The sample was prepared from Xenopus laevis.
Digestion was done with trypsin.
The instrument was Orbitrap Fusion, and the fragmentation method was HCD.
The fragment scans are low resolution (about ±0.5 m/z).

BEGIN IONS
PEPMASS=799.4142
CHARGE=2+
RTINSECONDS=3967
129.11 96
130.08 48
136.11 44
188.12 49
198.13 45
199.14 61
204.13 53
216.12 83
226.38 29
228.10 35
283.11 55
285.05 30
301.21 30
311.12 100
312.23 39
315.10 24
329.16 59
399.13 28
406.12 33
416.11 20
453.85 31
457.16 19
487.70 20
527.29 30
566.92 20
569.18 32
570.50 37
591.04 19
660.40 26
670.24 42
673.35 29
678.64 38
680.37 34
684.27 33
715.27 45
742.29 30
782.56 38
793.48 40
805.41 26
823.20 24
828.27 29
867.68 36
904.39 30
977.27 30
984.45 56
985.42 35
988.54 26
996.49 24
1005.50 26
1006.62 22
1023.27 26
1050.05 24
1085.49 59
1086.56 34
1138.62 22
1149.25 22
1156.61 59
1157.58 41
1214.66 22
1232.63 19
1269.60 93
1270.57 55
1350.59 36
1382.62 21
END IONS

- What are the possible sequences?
  NTILATWQTYTTGK, probability 99%

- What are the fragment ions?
  204.13: y2, 406.12: y4, 569.18: y5, 670.24: y6, 984.45: y8, 1085.49: y9, 1156.61: y10, 1269.60: y11, 1382.62: y12, 742.29: y13²⁺, 216.12: b2, 329.16: b3, 129.11: y1-H2O, 1138.62: y10-H2O, 198.13: b2-H2O, 199.14: b2-NH3, 311.12: b3-H2O, 188.12: a2, 301.21: a3, 136.11: imm(Y), 985.42: y8 isotope, 1086.56: y9 isotope, 1157.58: y10 isotope, 1270.57: y11 isotope

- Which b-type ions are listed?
  b2 and b3.